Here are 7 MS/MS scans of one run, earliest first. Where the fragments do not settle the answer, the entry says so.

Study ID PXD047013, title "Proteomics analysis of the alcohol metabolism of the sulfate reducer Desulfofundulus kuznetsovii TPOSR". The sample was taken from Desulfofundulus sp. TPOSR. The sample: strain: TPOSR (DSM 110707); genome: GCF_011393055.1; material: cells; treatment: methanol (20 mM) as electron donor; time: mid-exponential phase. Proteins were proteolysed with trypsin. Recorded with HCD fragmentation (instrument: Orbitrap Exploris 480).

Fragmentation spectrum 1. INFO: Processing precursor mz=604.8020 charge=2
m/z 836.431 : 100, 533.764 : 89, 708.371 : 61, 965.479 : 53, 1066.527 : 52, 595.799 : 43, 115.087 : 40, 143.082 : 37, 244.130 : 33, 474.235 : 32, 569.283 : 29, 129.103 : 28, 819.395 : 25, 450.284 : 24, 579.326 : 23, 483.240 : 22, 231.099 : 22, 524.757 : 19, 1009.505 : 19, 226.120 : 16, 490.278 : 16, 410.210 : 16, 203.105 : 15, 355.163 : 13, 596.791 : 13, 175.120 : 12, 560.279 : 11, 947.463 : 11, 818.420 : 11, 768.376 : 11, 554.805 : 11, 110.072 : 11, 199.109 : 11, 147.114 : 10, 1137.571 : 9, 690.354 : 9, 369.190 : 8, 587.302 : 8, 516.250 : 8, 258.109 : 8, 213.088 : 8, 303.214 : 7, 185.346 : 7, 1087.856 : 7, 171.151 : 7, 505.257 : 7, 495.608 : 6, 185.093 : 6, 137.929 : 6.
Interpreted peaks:
| m/z | ion |
|---|---|
| 147.114 | y1 |
| 303.214 | y2 |
| 450.284 | y3 |
| 579.326 | y4 |
| 708.371 | y5 |
| 836.431 | y6 |
| 965.479 | y7 |
| 483.240 | y7^2 |
| 1066.527 | y8 |
| 533.764 | y8^2 |
| 1137.571 | y9 |
| 569.283 | y9^2 |
| 143.082 | b2 |
| 244.130 | b3 |
| 129.103 | y1-H2O |
| 690.354 | y5-H2O |
| 818.420 | y6-H2O |
| 819.395 | y6-NH3 |
| 410.210 | y6-NH3^2 |
| 947.463 | y7-H2O |
| 474.235 | y7-H2O^2 |
| 524.757 | y8-H2O^2 |
| 560.279 | y9-H2O^2 |
| 226.120 | b3-H2O |
| 355.163 | b4-H2O |
| 115.087 | a2 |
| 595.799 | precursor-H2O^2 |
| 203.105 | int(TE-CO) |
| 213.088 | int(TE-H2O) |
| 231.099 | int(TE) |
| 258.109 | int(EQ) |
Proposed sequence: AATEQEEFRK (prob. 0.99)

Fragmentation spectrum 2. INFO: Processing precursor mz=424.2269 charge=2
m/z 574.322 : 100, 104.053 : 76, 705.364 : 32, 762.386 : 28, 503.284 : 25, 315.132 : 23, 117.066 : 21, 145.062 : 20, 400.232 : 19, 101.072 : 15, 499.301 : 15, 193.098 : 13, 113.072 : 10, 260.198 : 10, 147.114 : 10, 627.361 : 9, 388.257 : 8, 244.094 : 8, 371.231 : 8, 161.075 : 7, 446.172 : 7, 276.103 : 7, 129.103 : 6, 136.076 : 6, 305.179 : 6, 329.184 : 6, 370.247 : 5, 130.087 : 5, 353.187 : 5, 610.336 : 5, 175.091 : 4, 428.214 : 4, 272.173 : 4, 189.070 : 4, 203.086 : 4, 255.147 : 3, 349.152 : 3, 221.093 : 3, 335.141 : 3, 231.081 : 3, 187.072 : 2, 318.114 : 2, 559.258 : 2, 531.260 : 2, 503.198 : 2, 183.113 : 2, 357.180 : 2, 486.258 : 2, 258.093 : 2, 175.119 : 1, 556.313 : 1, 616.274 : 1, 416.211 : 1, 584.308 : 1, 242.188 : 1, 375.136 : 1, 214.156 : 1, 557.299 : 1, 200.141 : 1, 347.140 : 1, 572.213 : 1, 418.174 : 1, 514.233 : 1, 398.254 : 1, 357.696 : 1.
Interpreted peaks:
| m/z | ion |
|---|---|
| 175.119 | y1 |
| 272.173 | y2 |
| 400.232 | y4 |
| 499.301 | y5 |
| 627.361 | y6 |
| 221.093 | b2 |
| 349.152 | b3 |
| 255.147 | y2-NH3 |
| 610.336 | y6-NH3 |
| 559.258 | b6-NH3 |
| 193.098 | a2 |
| 101.072 | immonium Q |
| 136.076 | immonium Y |
Proposed sequence: GYQVGAPR (prob. 0.75)

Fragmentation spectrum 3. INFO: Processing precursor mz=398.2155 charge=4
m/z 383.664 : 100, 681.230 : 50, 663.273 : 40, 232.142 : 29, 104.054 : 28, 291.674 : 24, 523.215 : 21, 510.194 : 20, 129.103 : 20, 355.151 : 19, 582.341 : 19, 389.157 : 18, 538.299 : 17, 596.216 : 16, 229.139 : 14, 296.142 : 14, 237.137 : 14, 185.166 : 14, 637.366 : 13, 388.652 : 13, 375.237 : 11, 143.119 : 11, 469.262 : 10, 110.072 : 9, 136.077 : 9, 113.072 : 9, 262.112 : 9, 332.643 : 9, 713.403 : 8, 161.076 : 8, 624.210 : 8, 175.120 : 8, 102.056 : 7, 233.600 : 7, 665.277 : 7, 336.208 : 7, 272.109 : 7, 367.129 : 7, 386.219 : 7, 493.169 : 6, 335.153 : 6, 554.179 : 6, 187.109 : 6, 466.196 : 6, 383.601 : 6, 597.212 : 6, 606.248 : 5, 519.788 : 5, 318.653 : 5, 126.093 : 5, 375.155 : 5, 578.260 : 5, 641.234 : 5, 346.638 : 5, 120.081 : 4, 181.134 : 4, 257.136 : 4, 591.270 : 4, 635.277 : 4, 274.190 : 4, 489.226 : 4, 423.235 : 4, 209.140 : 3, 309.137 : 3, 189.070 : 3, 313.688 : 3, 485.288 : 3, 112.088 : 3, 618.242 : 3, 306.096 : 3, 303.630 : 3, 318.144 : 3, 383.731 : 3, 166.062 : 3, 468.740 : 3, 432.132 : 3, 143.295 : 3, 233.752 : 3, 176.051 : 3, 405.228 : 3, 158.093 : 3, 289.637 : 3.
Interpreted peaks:
| m/z | ion |
|---|---|
| 175.120 | y1 |
| 274.190 | y2 |
| 375.237 | y3 |
| 538.299 | y4 |
| 637.366 | y5 |
| 469.262 | y8^2 |
| 519.788 | y9^2 |
| 237.137 | b2 |
| 336.208 | b3 |
| 423.235 | b4 |
| 158.093 | y1-NH3 |
| 405.228 | b4-H2O |
| 209.140 | a2 |
| 102.056 | immonium E |
| 110.072 | immonium H |
| 112.088 | immonium R-NH3 |
| 136.077 | immonium Y |
Proposed sequence: VHVSETGDKVYTVR (prob. 0.90)

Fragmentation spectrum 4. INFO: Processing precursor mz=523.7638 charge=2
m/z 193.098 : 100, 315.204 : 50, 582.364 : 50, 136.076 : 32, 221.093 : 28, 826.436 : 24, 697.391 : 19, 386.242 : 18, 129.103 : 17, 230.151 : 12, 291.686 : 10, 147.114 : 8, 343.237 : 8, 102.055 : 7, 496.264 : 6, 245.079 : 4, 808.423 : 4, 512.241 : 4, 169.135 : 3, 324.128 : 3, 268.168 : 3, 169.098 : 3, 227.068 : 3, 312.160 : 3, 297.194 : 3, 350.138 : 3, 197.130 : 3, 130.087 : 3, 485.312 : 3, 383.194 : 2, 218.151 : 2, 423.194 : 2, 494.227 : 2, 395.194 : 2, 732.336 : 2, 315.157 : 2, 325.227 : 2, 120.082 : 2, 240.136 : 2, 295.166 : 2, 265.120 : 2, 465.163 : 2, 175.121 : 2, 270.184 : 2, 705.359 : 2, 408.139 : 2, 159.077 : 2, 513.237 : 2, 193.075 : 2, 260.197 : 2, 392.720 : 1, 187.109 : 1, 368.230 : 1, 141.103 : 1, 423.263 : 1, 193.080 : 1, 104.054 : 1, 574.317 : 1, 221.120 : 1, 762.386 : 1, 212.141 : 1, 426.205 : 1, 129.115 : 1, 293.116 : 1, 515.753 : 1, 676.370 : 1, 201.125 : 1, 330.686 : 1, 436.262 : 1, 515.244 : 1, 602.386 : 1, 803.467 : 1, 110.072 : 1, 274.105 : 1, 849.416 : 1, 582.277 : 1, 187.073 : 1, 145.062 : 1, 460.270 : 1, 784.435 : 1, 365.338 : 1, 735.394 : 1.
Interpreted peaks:
| m/z | ion |
|---|---|
| 147.114 | y1 |
| 218.151 | y2 |
| 315.204 | y3 |
| 386.242 | y4 |
| 485.312 | y5 |
| 582.364 | y6 |
| 291.686 | y6^2 |
| 697.391 | y7 |
| 826.436 | y8 |
| 221.093 | b2 |
| 350.138 | b3 |
| 465.163 | b4 |
| 129.103 | y1-H2O |
| 130.087 | y1-NH3 |
| 201.125 | y2-NH3 |
| 297.194 | y3-H2O |
| 368.230 | y4-H2O |
| 808.423 | y8-H2O |
| 193.098 | a2 |
| 141.103 | int(AP-CO) |
| 169.098 | int(AP) |
| 169.135 | int(PV-CO) |
| 197.130 | int(PV) |
| 227.068 | int(ED-H2O) |
| 240.136 | int(APA) |
| 245.079 | int(ED) |
| 265.120 | int(YE-CO) |
| 268.168 | int(PVA) |
| 293.116 | int(YE) |
| 312.160 | int(DPV) |
| 383.194 | int(DPVA) |
| 408.139 | int(YED) |
| 102.055 | immonium E |
| 136.076 | immonium Y |
Proposed sequence: GYEDPVAPAK (prob. 0.99)

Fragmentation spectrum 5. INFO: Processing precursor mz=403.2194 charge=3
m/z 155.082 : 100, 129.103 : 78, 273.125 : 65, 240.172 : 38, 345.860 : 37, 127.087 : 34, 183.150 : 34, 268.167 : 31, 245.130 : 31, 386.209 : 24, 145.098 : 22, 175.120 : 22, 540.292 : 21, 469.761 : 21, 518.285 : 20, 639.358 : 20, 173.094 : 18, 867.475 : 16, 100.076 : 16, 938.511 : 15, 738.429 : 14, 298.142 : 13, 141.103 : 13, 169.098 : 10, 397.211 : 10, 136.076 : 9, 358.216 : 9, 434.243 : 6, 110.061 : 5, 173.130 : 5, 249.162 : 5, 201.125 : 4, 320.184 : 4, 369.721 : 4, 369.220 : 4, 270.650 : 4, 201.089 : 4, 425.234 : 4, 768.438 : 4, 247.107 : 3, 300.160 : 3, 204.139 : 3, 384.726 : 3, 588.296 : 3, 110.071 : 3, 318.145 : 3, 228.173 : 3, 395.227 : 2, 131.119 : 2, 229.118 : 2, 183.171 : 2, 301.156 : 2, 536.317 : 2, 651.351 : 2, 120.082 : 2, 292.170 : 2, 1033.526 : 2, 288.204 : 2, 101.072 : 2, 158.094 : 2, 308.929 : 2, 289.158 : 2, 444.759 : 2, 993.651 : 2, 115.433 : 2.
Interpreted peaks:
| m/z | ion |
|---|---|
| 540.292 | y4 |
| 270.650 | y4^2 |
| 639.358 | y5 |
| 320.184 | y5^2 |
| 738.429 | y6 |
| 369.721 | y6^2 |
| 867.475 | y7 |
| 434.243 | y7^2 |
| 938.511 | y8 |
| 469.761 | y8^2 |
| 518.285 | y9^2 |
| 345.860 | y9^3 |
| 173.094 | b2 |
| 229.118 | y2-H2O |
| 386.209 | y3-NH3 |
| 425.234 | y7-H2O^2 |
| 155.082 | b2-H2O |
| 145.098 | a2 |
| 298.142 | int(PAE) |
| 300.160 | int(AEV) |
| 397.211 | int(PAEV) |
| 110.071 | immonium H |
Proposed sequence: ATPAEVVHRVE (prob. 0.90)

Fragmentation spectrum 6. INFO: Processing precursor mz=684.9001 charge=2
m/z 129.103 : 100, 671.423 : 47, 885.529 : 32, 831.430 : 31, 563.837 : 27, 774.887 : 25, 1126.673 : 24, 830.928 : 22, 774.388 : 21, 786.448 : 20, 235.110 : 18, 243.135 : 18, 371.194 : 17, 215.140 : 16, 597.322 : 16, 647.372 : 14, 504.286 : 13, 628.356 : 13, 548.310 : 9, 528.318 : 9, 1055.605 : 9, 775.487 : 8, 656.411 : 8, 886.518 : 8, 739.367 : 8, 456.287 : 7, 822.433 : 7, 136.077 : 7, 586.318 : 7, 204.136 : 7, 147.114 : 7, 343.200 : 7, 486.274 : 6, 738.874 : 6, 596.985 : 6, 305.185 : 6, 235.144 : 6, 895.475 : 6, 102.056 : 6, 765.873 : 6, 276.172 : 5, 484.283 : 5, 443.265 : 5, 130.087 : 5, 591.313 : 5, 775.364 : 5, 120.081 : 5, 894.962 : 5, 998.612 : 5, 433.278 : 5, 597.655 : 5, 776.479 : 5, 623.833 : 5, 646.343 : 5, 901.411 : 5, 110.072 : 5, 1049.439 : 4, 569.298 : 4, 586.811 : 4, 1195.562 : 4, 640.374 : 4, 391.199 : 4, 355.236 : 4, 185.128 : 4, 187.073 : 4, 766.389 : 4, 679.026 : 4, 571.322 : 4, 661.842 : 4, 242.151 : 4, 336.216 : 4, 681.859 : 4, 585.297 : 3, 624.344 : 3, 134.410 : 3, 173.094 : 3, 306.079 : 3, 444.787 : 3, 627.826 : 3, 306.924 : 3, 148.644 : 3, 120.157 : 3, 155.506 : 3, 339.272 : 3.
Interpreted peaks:
| m/z | ion |
|---|---|
| 276.172 | y2 |
| 671.423 | y6 |
| 336.216 | y6^2 |
| 786.448 | y7 |
| 885.529 | y8 |
| 443.265 | y8^2 |
| 998.612 | y9 |
| 1055.605 | y10 |
| 528.318 | y10^2 |
| 1126.673 | y11 |
| 563.837 | y11^2 |
| 628.356 | y12^2 |
| 243.135 | b2 |
| 371.194 | b4 |
| 484.283 | b5 |
| 215.140 | a2 |
| 343.200 | a4 |
| 456.287 | a5 |
| 242.151 | int(AGI) |
| 102.056 | immonium E |
Proposed sequence: IEAGIVDPAKVTR (prob. 0.99)

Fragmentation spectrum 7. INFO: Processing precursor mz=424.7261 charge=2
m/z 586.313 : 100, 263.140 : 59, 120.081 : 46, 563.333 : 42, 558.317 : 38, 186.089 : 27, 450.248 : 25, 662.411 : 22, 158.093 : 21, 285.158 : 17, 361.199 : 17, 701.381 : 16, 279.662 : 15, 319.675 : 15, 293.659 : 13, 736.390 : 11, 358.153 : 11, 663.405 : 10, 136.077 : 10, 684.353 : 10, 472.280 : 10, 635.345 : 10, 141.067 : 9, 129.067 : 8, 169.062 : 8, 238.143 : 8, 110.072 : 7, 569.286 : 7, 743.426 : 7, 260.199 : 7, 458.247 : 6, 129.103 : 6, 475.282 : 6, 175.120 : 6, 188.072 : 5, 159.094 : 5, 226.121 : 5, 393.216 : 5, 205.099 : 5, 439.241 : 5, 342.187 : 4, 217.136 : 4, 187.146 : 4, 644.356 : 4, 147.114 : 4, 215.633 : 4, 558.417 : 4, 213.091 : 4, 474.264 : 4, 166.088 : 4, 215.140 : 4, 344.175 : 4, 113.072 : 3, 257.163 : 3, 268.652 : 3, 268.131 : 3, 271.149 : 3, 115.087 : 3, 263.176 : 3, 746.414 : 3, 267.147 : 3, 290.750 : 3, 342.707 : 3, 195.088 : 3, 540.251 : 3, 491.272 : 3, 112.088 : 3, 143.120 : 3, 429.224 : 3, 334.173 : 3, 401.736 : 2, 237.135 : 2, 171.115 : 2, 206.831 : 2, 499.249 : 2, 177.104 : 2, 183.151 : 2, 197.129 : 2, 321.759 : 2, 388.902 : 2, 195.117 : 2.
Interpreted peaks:
| m/z | ion |
|---|---|
| 166.088 | y1 |
| 263.140 | y2 |
| 644.356 | y5 |
| 701.381 | y6 |
| 205.099 | b2 |
| 361.199 | b3 |
| 458.247 | b4 |
| 586.313 | b5 |
| 293.659 | b5^2 |
| 342.187 | b6^2 |
| 684.353 | y6-NH3 |
| 344.175 | b3-NH3 |
| 569.286 | b5-NH3 |
| 177.104 | a2 |
| 558.317 | a5 |
| 439.241 | int(GRPQ) |
| 112.088 | immonium R-NH3 |
| 120.081 | immonium F |
Proposed sequence: FGRPQPF (prob. 0.98)